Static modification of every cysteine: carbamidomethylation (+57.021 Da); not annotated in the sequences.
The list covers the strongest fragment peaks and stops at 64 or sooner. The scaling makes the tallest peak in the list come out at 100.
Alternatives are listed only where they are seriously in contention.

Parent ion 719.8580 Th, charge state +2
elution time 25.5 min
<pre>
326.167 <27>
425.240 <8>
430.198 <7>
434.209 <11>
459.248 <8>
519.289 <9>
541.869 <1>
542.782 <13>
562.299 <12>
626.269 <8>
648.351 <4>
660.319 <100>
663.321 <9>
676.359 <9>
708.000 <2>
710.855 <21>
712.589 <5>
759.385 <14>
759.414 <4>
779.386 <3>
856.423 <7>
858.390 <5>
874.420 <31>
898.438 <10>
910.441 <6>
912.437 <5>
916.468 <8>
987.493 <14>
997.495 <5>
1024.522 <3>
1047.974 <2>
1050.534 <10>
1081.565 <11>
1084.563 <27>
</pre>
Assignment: (pyro)-QAATPLDVHNAYR
Certainty: very strong, 99%
Modifications: cyclisation to pyroglutamate on the N-terminus | Formula: C63H95N19O20 | Mass error: +1.0 ppm | Protein: Uncharacterized protein (CHLRE_16g675188v5, A0A2K3CVT3) | Protein's organism: Chlamydomonas reinhardtii | Measured neutral mass: 1437.701 Da | Residues whose order the peaks leave open: Q1-T4, N10-R13
Peak identities:
425.240 internal-PLDV
434.209 b5-H2O
542.782 y9++
562.299 internal-PLDVH
660.319 y5
710.855 precursor-H2O++
759.385 y6
779.386 b8
856.423 y7-H2O
874.420 y7
898.438 b9-H2O
916.468 b9
987.493 y8
1084.563 y9

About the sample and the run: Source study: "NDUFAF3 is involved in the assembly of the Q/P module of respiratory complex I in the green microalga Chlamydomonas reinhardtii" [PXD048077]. The sample analysed here came from Chlamydomonas reinhardtii. Sample conditions: material: purified mitochondria; extract: immunoprecipitation eluate. Digestion of the proteins employed trypsin. For these measurements the instrument was Q Exactive.